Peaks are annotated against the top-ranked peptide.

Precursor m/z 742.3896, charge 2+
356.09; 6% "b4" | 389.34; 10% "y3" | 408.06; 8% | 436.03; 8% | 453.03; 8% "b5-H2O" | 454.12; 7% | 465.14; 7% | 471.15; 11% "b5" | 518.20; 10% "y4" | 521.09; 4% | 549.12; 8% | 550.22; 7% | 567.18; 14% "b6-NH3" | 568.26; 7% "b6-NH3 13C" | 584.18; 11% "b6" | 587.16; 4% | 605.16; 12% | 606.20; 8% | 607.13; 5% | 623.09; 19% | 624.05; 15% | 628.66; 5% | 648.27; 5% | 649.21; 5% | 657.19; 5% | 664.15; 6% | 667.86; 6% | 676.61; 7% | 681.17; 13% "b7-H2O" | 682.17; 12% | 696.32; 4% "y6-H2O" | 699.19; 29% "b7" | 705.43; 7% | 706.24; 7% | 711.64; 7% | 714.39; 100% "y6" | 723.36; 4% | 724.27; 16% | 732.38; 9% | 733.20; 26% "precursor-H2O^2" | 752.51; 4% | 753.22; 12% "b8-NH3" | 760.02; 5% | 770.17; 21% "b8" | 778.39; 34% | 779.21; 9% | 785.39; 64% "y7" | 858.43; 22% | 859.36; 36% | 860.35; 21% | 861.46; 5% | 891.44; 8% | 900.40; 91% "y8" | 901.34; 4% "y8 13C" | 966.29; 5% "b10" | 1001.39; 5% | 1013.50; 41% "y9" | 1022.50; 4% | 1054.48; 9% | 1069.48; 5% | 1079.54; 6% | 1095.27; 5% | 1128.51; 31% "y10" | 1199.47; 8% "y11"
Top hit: LGNADLDAPVETLR, probability 99%
Modifications: none
Error: -2.1 ppm
Share of listed intensity explained: 58%
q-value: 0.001
Protein: Uncharacterized protein (VNG_2207H, Q9HN84)
Protein positions: 166-179
Precursor neutral mass: 1482.765 Da
Order not fixed by the main ion series: L1-N3, P9-V10, T12-R14

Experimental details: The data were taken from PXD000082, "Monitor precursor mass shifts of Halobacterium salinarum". Organisms in this study: Halobacterium salinarum and Homo sapiens. The study monitors systematic precursor mass shifts in high-resolution LC-MS/MS proteomics data, using tryptic digests of Halobacterium salinarum NRC-1 lysates, including a gas vesicle-depleted lysate, and human lung adenocarcinoma cell line lysates. This run is a gas vesicle-depleted lysate of H. salinarum NRC-1. Cells lysed; gas vesicles removed by flotation and ultracentrifugation (GV-depleted lysate); proteins trypsin-digested, C18 spin-column cleanup; LC-MS/MS on LTQ-Orbitrap XL, SEQUEST search. Sample conditions: strain: NRC-1; material: gas vesicle-depleted cell lysate; medium: complex Halobacterium medium with trace metals (CM+). The peptides come from proteins digested with trypsin. Dissociation method: CID. Low-resolution MS/MS; allow 0.5 m/z on fragment masses.